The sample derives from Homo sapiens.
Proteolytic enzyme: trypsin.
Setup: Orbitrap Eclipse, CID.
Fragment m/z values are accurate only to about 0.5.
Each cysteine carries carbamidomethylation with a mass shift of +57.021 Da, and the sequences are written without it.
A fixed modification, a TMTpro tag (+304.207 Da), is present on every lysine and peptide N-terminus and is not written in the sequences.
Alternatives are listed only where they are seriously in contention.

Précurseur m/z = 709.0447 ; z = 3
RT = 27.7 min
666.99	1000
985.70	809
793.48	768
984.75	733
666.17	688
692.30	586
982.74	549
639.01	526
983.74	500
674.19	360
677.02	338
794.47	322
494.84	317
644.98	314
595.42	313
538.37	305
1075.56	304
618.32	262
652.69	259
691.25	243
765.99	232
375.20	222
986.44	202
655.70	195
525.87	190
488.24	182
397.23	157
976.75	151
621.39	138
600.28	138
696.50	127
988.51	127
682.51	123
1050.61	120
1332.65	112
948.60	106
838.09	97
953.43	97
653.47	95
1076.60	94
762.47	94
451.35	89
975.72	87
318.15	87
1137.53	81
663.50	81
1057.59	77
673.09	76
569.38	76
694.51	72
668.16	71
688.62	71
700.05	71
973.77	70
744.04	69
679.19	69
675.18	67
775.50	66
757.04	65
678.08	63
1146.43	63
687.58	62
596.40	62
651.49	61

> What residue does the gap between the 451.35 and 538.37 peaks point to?
The two peaks differ by 87.02; this matches serine (S), residue mass 87.03.

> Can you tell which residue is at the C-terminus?
K = lysine.

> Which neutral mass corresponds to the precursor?
Computed: 2124.112 Da. Method: (m/z − 1.00728) × 3.

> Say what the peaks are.
451.35 -> y1 +K; 538.37 -> y2 +S; 595.42 -> y3 +G; 696.50 -> y4 +T; 793.48 -> y5 +P; 397.23 -> y5^2; 953.43 -> y6 +C; 1050.61 -> y7 +P; 525.87 -> y7^2; 1137.53 -> y8 +S; 569.38 -> y8^2; 682.51 -> y10^2 +PE; 762.47 -> b4; 988.51 -> b6 +PE; 494.84 -> b6^2; 1075.56 -> b7 +S; 1332.65 -> b9 +PC; 666.99 -> b9^2; 765.99 -> b11^2 +PT; 838.09 -> b13^2 +GS; 775.50 -> y5-18; 1057.59 -> b7-18; 757.04 -> b11-18^2; 663.50 -> a3; 596.40 -> y3 M+1; 1076.60 -> b7 M+1

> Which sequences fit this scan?
RTEAPESPCPTGSK
Conf.: secure

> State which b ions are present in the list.
b4, b6, b7, b9, b11 and b13.

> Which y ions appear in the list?
y1, y2, y3, y4, y5, y6, y7, y8 and y10.